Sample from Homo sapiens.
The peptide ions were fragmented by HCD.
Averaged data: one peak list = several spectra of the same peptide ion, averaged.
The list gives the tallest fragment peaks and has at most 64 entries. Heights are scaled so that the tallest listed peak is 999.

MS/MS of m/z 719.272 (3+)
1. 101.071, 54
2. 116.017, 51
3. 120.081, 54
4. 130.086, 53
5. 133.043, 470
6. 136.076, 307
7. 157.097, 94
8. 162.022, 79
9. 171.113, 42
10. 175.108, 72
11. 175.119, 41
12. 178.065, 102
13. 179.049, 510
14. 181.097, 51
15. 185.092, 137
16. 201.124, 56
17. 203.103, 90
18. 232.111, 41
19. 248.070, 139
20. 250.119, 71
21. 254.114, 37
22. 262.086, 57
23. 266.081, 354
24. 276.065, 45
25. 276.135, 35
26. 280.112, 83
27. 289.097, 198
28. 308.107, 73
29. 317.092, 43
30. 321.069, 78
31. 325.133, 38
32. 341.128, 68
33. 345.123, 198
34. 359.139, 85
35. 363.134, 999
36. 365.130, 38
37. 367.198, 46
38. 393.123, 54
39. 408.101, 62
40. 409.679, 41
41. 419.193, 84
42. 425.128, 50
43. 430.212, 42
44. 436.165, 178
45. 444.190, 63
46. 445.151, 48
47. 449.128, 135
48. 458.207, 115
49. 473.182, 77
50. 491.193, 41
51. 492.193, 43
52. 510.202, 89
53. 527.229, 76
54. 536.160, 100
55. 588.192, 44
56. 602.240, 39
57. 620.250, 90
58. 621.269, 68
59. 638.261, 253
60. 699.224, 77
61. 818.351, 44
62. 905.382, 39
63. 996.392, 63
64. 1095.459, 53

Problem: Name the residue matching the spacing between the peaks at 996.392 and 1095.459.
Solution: Observed 99.067, residue mass 99.068, matched to valine (V).

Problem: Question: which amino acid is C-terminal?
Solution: Cysteine (C)

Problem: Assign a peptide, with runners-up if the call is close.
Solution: TTC(+57.02)FQPTC(+57.02)VYSC(+57.02)C(+57.02)QPSC(+57.02)
Conf.: confident
Other contenders: none

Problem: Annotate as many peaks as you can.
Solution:
101.071: imm. Q
120.081: imm. F
133.043: imm. C(cam)
136.076: imm. Y
175.108: a2+
179.049: y1+
185.092: b2-H2O+
203.103: b2+
248.070: y2-H2O+
262.086: internal TC(+57.02)
266.081: y2+
276.135: internal FQ
280.112: internal C(+57.02)F-CO
289.097: internal C(+57.02)Q
308.107: internal C(+57.02)F
321.069: internal C(+57.02)C(+57.02)
341.128: internal PTC(+57.02)-H2O
345.123: b3-H2O+
359.139: internal PTC(+57.02)
363.134: b3+
408.101: internal SC(+57.02)C(+57.02)
436.165: internal C(+57.02)FQ
449.128: internal C(+57.02)C(+57.02)Q
458.207: internal PTC(+57.02)V
473.182: y4-H2O+
491.193: y4+
492.193: b4-H2O+
510.202: b4+
536.160: internal SC(+57.02)C(+57.02)Q
620.250: b5-H2O+
621.269: internal PTC(+57.02)VY
638.261: b5+
818.351: b7-H2O+
996.392: b8+
1095.459: b9+

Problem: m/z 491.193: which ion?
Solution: Assignment for m/z 491.193: y4+, i.e. the last 4 residues (QPSC), charge 1+.

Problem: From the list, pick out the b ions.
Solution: b2, b3, b4, b5, b8 and b9.

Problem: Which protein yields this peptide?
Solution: Keratin-associated protein 9-3 (KRTAP9-3, Q9BYQ3), residues 142 to 158.

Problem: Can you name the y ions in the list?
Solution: y1, y2 and y4.